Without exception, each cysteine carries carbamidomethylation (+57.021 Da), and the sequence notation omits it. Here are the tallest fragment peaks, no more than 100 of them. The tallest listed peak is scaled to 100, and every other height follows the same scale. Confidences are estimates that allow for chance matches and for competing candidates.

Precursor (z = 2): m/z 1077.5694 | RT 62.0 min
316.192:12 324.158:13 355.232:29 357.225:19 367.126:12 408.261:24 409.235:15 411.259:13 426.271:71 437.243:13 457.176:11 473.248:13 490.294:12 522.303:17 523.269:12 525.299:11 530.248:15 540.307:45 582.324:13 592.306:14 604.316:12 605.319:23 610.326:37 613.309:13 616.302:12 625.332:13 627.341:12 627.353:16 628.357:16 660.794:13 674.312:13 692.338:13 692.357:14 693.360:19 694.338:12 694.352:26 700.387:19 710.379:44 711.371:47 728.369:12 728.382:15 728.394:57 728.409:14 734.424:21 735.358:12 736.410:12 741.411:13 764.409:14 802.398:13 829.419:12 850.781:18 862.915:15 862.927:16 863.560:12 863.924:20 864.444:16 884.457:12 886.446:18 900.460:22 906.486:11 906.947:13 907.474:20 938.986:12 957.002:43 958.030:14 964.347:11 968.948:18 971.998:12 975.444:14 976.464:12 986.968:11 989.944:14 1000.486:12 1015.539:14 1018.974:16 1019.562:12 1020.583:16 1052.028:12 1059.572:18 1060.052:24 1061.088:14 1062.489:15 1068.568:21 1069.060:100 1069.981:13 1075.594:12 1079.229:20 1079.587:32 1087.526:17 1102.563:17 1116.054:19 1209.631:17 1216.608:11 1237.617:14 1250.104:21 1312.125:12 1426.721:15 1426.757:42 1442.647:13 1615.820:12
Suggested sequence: QILANSTPYFLTLSDTLEK, firm, 99%
Elemental formula: C98H156N22O32
Calculated monoisotopic mass: 2153.1256 Da
Precursor mass error: -0.6 ppm
Cleavages seen: 11 of 18
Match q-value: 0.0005
Observed mass: 2153.124 Da
Residues whose order the peaks leave open: Q1-I2, P8-F10, T12-L13, T16-K19
Peak identities:
m/z 1069.060: parent-17^2+
m/z 426.271: b4
m/z 728.394: b7
m/z 711.371: b7-17
m/z 540.307: b5
m/z 710.379: b7-18
m/z 957.002: y17^2+
m/z 1426.757: y12
m/z 610.326: b6-17
m/z 355.232: b3
m/z 408.261: b4-18
m/z 605.319: y5
m/z 900.460: y16^2+
m/z 1068.568: parent-18^2+
m/z 522.303: b5-18
m/z 764.409: y13^2+
m/z 692.338: y6
m/z 1019.562: y9
m/z 490.294: y4
m/z 627.341: b6
m/z 906.486: y8

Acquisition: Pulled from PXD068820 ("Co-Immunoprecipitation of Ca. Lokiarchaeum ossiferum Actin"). The biological source of the sample is Candidatus Lokiarchaeum ossiferum. Sample conditions: material: formaldehyde-crosslinked cell lysate; treatment: IgG beads (control); extract: immunoprecipitation, on-bead digest. enzyme=trypsin. Instrument of acquisition: timsTOF HT.